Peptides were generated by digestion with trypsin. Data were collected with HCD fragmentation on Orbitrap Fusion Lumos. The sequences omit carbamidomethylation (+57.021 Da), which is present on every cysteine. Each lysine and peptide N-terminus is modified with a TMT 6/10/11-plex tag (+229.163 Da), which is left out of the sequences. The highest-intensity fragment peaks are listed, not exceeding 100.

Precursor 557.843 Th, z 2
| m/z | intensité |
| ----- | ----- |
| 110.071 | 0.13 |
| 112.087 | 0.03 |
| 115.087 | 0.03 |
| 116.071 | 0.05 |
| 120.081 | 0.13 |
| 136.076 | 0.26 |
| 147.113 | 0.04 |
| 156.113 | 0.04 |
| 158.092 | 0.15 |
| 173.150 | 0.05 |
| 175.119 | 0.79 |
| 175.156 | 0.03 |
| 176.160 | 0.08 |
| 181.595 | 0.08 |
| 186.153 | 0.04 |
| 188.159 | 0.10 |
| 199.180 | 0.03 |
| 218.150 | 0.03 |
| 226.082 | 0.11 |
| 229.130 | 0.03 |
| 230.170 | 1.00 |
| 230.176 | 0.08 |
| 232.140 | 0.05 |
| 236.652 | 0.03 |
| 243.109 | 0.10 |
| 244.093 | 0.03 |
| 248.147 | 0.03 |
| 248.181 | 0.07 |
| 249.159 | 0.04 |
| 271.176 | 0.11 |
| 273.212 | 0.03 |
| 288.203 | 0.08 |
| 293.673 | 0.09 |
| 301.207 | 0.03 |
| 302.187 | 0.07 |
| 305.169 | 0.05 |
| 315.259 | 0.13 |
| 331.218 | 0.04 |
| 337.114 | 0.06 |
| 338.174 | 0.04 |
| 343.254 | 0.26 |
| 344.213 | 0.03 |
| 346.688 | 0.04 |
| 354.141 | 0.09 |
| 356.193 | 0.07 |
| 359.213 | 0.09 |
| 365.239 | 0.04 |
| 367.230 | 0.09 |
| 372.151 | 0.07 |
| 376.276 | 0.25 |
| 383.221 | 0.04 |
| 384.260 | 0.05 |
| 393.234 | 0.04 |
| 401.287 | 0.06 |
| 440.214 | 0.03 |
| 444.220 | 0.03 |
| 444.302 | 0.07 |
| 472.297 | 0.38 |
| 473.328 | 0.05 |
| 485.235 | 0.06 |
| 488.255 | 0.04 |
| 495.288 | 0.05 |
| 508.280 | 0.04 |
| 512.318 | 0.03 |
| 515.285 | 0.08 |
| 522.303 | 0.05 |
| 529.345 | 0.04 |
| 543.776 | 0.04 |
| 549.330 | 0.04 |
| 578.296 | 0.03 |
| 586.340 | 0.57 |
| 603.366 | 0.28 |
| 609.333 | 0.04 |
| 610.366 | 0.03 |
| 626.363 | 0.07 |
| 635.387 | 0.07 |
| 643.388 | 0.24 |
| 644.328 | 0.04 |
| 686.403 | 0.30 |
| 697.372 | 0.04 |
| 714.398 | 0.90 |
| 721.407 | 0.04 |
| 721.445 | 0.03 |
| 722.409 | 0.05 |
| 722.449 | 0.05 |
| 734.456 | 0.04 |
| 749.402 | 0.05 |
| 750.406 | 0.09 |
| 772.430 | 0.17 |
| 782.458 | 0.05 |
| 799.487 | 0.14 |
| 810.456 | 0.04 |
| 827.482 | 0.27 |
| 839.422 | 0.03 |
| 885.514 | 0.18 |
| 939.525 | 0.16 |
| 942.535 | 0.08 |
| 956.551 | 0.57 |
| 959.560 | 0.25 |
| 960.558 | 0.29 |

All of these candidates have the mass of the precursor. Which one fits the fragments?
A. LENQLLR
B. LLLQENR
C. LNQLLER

A; LENQLLR.

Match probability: 99%
Interpreted peaks:
| m/z | ion |
|---|---|
| 230.17 | whole tag |
| 714.40 | b4 |
| 175.12 | y1 |
| 586.34 | b3 |
| 472.30 | b2 |
| 686.40 | a4 |
| 827.48 | b5 |
| 343.25 | b1 |
| 643.39 | y5 |
| 772.43 | y6 |
| 158.09 | y1-17 |
| 799.49 | a5 |
| 315.26 | a1 |
| 271.18 | y2-17 |
| 354.14 | int ENQ-18 |
| 288.20 | y2 |
| 372.15 | int ENQ |
| 626.36 | y5-17 |
| 444.30 | a2 |
| 356.19 | int NQL |
| 401.29 | y3 |
| 485.24 | int ENQL |
| 384.26 | y3-17 |
| 810.46 | b5-17 |
| 529.35 | y4 |
| 697.37 | b4-17 |
| 549.33 | precursor-17^2 |
| 112.09 | imm R-17 |
| 512.32 | y4-17 |
Further peaks fit a co-eluting peptide: HQNTEVVLYLAR, charge 3, m/z 557.98; its peaks: b2 495.29, y4 522.30, b3 609.33, y5 635.39, y6 734.46, b5 839.42